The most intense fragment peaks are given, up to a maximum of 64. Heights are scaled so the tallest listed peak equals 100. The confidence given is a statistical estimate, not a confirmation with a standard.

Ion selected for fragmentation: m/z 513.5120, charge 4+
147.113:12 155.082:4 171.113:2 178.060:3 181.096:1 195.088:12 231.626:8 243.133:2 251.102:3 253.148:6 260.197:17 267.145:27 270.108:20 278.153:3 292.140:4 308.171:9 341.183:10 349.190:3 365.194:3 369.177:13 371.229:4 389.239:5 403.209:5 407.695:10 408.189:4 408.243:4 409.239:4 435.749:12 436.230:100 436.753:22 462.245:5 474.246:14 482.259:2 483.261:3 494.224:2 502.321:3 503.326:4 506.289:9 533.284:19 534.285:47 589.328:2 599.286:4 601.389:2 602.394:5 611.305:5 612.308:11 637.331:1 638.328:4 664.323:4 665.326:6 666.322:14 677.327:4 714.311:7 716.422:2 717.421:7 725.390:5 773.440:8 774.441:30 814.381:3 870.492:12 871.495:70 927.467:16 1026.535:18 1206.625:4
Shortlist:
1) ERIYN(deam)HLVPTIDYSAMK, probability 75%
2) ER(cit)IYNHLVPTIDYSAMK, probability 10%
The site of the modification is ambiguous.
Protein: Trifunctional enzyme subunit alpha, mitochondrial (ech-1.2, Q9GYT0) | Residues: 440-456 | Organism: Caenorhabditis elegans
What each peak is, taking the likeliest candidate:
m/z 147.113: y1
m/z 278.153: y2
m/z 349.190: y3
m/z 407.695: b6++
m/z 599.286: y5
m/z 677.327: b5
m/z 714.311: y6
m/z 814.381: b6
m/z 927.467: b7
m/z 1026.535: b8
m/z 1206.625: b10-H2O

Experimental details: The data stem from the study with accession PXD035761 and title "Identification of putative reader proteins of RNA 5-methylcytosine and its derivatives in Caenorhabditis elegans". The sample material stems from Caenorhabditis elegans. The sample: material: whole worm lysate, RNA bait pulldown; time: gravid adult; medium: NGM plates with E. coli HB101. Proteins were digested with trypsin. Source instrument: Q Exactive. Where isotope peaks gave a fragment's charge, it was converted to its singly charged m/z.